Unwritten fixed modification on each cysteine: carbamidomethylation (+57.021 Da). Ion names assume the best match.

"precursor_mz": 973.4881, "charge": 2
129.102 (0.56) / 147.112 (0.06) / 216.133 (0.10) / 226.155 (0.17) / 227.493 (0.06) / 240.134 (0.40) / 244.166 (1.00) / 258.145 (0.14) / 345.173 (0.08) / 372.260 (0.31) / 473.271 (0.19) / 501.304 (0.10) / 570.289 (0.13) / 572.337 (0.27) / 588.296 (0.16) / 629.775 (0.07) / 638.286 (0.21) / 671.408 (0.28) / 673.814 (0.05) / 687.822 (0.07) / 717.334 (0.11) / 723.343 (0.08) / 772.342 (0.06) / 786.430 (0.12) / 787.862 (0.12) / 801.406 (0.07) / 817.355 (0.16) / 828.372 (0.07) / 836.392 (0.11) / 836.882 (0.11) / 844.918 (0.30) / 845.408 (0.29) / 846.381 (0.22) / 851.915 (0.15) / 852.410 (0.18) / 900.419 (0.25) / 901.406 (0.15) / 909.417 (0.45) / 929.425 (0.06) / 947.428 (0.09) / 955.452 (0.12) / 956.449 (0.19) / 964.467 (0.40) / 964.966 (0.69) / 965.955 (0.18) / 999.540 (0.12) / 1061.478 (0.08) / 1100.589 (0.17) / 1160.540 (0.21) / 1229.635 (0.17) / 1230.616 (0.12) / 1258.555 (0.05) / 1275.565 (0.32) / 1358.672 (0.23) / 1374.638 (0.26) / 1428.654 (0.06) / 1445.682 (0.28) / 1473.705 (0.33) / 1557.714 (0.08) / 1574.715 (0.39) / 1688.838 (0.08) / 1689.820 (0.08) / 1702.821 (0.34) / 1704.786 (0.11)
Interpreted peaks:
147.112,y1 +K
244.166,y2 +P
372.260,y3 +K
501.304,y4 +E
572.337,y5 +A
671.408,y6 +V
786.430,y7 +D
999.540,y9 +NV
1100.589,y10 +T
1229.635,y11 +E
1358.672,y12 +E
1473.705,y13 +D
801.406,y14^2+ +K
1688.838,y15 +S
844.918,y15^2+
258.145,b2 +KE
345.173,b3 +S
473.271,b4 +K
588.296,b5 +D
717.334,b6 +E
846.381,b7 +E
947.428,b8 +T
1061.478,b9 +N
1160.540,b10 +V
1275.565,b11 +D
638.286,b11^2+
1374.638,b12 +V
687.822,b12^2+
1445.682,b13 +A
723.343,b13^2+
1574.715,b14 +E
787.862,b14^2+
1702.821,b15 +K
851.915,b15^2+
900.419,b16^2+ +P
129.102,y1-H2O
226.155,y2-H2O
836.392,y15-NH3^2+
240.134,b2-H2O
570.289,b5-H2O
828.372,b7-H2O
929.425,b8-H2O
1258.555,b11-NH3
629.775,b11-NH3^2+
1428.654,b13-NH3
1557.714,b14-NH3
964.467,precursor-H2O^2+
964.966,precursor-NH3^2+
216.133,SK internal
852.410,b15^2+ 13C
Proposed peptide: KESKDEETNVDVAEKPK
How sure: 99%
Mods: none; Molecular formula: C81H136N22O33; Precursor mass error: -1.2 ppm; Matched intensity: 83%; Cleavages seen: 15 of 16; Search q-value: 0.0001; Neutral mass: 1944.962 Da; Residues whose order the peaks leave open: K1-E2

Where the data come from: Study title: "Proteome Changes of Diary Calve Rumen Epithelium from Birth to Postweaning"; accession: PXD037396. organism=Bos taurus. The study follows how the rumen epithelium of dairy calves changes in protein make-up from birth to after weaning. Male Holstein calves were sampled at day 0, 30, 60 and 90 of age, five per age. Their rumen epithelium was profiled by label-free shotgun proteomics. Conditions of this sample: strain: Holstein; material: rumen epithelium. The protease here was trypsin. Note that the data were acquired on Q Exactive HF with HCD fragmentation.